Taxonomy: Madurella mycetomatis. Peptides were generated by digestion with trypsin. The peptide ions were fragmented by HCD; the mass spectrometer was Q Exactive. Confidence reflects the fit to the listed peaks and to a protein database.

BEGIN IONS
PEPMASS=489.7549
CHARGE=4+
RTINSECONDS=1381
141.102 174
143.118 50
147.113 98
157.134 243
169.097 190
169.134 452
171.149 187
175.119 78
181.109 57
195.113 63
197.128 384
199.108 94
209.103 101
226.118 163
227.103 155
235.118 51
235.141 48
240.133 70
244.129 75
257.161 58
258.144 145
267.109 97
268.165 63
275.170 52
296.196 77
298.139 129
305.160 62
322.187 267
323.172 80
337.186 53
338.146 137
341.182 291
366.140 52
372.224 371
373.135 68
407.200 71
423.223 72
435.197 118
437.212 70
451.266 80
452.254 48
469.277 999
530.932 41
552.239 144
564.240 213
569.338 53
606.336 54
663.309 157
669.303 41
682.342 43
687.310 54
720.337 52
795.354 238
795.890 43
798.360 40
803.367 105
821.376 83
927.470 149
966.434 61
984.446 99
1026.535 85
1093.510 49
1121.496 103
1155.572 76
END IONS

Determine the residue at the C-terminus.
K = lysine.

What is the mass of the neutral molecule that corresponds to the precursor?
Taking the proton mass 1.00728 off the m/z and then multiplying by 4 gives 1954.990 Da.

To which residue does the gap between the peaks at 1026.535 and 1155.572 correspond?
Peak-to-peak difference 129.037; matches glutamate (E), residue mass 129.043.

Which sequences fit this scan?
APVVPEAHEVGTYHPPQK
Assignment confidence: very high, 99%

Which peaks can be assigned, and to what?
[(147.113, "y1"), (275.170, "y2"), (372.224, "y3"), (469.277, "y4"), (235.141, "y4++"), (606.336, "y5"), (927.470, "y8"), (1026.535, "y9"), (1155.572, "y10"), (682.342, "y12++"), (169.097, "b2"), (268.165, "b3"), (257.161, "y2-H2O"), (258.144, "y2-NH3"), (451.266, "y4-H2O"), (452.254, "y4-NH3"), (141.102, "a2"), (296.196, "internal-PVV"), (298.139, "internal-PEA"), (323.172, "internal-PPQ"), (338.146, "internal-EAH"), (435.197, "internal-PEAH"), (437.212, "internal-AHEV"), (564.240, "internal-PEAHE"), (663.309, "internal-PEAHEV")]

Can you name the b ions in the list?
b2 and b3.

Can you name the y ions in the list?
y1, y2, y3, y4, y5, y8, y9, y10 and y12.

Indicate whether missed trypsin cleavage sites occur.
Zero.